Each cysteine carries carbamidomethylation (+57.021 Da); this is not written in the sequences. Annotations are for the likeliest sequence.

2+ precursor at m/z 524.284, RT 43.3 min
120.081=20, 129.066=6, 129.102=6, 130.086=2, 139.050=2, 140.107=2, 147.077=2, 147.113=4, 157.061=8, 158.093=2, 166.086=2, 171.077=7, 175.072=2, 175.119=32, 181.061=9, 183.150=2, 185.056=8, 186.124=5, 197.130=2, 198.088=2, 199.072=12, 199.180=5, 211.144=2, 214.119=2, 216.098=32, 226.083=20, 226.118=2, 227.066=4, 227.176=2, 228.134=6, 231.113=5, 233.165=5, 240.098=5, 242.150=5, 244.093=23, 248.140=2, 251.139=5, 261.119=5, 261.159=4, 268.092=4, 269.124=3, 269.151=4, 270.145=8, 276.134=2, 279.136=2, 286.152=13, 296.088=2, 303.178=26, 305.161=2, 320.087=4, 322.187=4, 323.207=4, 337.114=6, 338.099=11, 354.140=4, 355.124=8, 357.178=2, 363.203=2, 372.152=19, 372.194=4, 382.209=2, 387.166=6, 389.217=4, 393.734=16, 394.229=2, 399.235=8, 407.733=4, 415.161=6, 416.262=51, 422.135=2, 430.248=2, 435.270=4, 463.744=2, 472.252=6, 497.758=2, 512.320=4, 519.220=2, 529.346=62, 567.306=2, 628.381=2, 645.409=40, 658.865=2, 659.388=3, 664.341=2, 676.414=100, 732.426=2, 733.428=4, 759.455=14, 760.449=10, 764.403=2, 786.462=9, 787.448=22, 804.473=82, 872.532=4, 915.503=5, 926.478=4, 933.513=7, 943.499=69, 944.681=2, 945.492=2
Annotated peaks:
mz,ion
175.119,y1
303.178,y2
416.262,y3
529.346,y4
676.414,y5
804.473,y6
933.513,y7
244.093,b2
372.152,b3
519.220,b4
158.093,y1-NH3
286.152,y2-NH3
399.235,y3-NH3
512.320,y4-NH3
659.388,y5-NH3
787.448,y6-NH3
394.229,y6-NH3++
915.503,y7-H2O
226.083,b2-H2O
227.066,b2-NH3
354.140,b3-H2O
355.124,b3-NH3
216.098,a2
199.180,internal LL-CO
227.176,internal LL
233.165,internal FL-CO
242.150,internal LQ
248.140,internal QF-CO
261.159,internal FL
276.134,internal QF
389.217,internal QFL
120.081,imm F
Candidate sequences:
* NEQFLLQR	near certain
Molecular formula: C46H74N14O14; Backbone bonds with an ion: 7 of 7; Protein match: Very long-chain specific acyl-CoA dehydrogenase, mitochondrial (ACADVL, P49748)

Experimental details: Sample origin: Homo sapiens. Acquired with HCD fragmentation.